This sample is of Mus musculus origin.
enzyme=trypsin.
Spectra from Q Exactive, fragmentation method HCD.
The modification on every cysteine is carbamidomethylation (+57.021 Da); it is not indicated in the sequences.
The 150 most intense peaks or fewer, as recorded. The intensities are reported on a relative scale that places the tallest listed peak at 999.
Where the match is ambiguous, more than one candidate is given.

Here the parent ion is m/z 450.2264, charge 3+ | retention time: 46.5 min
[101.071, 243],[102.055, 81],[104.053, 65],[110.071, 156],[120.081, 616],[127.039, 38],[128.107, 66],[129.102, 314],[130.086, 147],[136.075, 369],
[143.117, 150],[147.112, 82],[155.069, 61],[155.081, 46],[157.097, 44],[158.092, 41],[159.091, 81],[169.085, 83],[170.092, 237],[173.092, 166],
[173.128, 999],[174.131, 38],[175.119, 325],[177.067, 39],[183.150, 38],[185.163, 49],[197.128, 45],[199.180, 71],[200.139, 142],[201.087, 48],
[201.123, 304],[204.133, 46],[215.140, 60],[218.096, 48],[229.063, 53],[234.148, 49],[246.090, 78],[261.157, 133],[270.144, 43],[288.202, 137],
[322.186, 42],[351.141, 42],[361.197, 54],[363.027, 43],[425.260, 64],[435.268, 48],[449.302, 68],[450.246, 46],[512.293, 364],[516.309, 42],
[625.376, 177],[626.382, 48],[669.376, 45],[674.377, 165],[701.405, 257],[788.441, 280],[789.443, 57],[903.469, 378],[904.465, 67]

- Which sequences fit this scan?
  TVNMDYLSHIR - 99%

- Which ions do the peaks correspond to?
  y(1): 175.119
y(2): 288.202
y(3): 425.260
y(4): 512.293
y(5): 625.376
y(6): 788.441
y(7): 903.469
b(2): 201.123
y(1)-NH3: 158.092
a(2): 173.128
NM-CO internal: 218.096
NM internal: 246.090
M immonium: 104.053
H immonium: 110.071
Y immonium: 136.075
a(2) 13C: 174.131
y(5) 13C: 626.382
y(6) 13C: 789.443
y(7) 13C: 904.465

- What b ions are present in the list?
  b2.